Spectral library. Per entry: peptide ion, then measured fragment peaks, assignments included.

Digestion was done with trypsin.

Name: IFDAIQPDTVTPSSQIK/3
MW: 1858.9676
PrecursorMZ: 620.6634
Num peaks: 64
129.102 19 y(1)-18
130.086 4 y(1)-17
136.075 9
147.113 11 y(1)
157.133 8 int(AI-28)
173.128 17 int(TV-28)
175.119 5
185.092 10 int(PS)
185.128 8 int(AI)
187.071 8 int(DA)
189.087 11 int(DT-28)
201.123 11 int(TV)
213.087 29 int(PD)
215.138 3
216.098 8 int(SQ)
217.082 9 int(DT)
228.134 4
233.165 43 a(2)
234.145 4
242.150 14 int(IQ)
261.159 17 b(2)
263.102 11 int(FD)
267.115 11
272.160 3
289.151 3
296.124 21 int(PDT-18)
300.154 21 int(DAI)
314.134 29 int(PDT)
315.167 4
334.140 18 int(FDA)
367.195 4
376.187 29 b(3)
388.252 5 y(3)
400.182 22 int(PSSQ)
419.228 12 a(4)
424.184 6
447.224 33 b(4)
475.288 11 y(4)
478.233 6
485.270 7
496.241 8
513.267 13 int(PSSQI)
514.252 8 int(PDTVT)
532.310 4 a(5)
560.309 11 b(5)
562.323 21 y(5)
575.281 7
586.313 4
618.341 9
657.347 10
659.260 3
659.371 100 y(6)
688.367 11 b(6)
716.394 8
742.418 4 y(7)-18
760.421 61 y(7)
814.505 16
859.491 9 y(8)
916.549 4
946.468 7
960.540 15 y(9)
1154.608 10 y(11)-18
1155.592 3 y(11)-17
1172.608 16 y(11)
Assignment confidence: 99%

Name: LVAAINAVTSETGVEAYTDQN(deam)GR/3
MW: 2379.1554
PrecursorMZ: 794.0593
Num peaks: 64
175.119 12 y(1)
185.165 56 a(2)
186.087 4 int(NA)
189.087 4 int(TS)
195.076 7
201.123 8 int(VT)
212.103 9
213.159 52 b(2)
217.081 7 int(SE)
229.118 9 int(VE)
232.140 100 y(2)
242.149 4 int(VAA)
256.165 9 int(AAI)
284.163 4
284.196 34 b(3)
285.156 8 int(NAV)
292.092 9
299.170 9 int(AIN)
300.118 9
327.239 13 a(4)
329.155 8 y(3)-18
341.145 4
347.167 23 y(3)
355.233 33 b(4)
369.249 9
370.208 9 int(AAIN)
441.246 12
457.214 9 y(4)-18
458.200 10 y(4)-17
468.316 11 b(5)
475.226 46 y(4)
534.269 5
540.315 14
559.289 8
582.363 8 b(6)
589.269 8
590.251 30 y(5)
622.355 4
636.373 8 b(7)-17
639.380 9
653.398 21 b(7)
673.292 9 y(6)-18
690.319 14
691.300 60 y(6)
735.441 7 b(8)-17
752.465 15 b(8)
836.353 9 y(7)-18
853.380 10
854.364 77 y(7)
856.380 9
880.435 11
907.385 4 y(8)-18
924.417 11
925.403 65 y(8)
1027.501 13
1036.431 19 y(9)-18
1053.453 14
1054.445 64 y(9)
1156.538 10
1210.510 17
1211.541 11
1227.658 8 b(13)
1311.590 9 y(12)
1628.714 8 y(15)
Assignment confidence: 99%

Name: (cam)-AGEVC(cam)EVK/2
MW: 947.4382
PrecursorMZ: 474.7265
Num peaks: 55
72.081 11 imm. V
74.060 3
84.045 6 imm. E-18
84.081 6 imm. K-17
86.096 4
92.393 1
101.071 100 a(1)
102.055 8 imm. E
110.071 2
113.071 5
127.087 3
129.102 10 y(1)-18
130.086 7 y(1)-17
133.043 3 imm. C(cam)
141.066 13
143.118 8
147.113 14 y(1)
158.092 14 a(2)
183.113 1
186.088 20 b(2)
187.072 2 int(GE)
199.071 6
228.134 3
230.148 2
242.114 2
246.181 13 y(2)
248.161 5
260.106 3 int(VC(cam))
270.109 10
286.139 2 int(GEV)
290.081 9 int(C(cam)E)
298.138 1
315.130 8 b(3)
317.665 1 y(5)^2
329.183 1
341.182 3
357.213 6 y(3)-18
369.177 1
371.139 3 int(EVC(cam)-18)
375.221 4 y(3)
389.149 12 int(EVC(cam))
404.555 1
407.692 3
414.197 1 b(4)
518.188 1 int(EVC(cam)E)
535.253 21 y(4)
575.214 3
634.323 19 y(5)
636.319 1
705.352 1
745.352 3 y(6)-18
763.362 9 y(6)
776.385 3
820.387 19 y(7)
832.384 5
Assignment confidence: 85%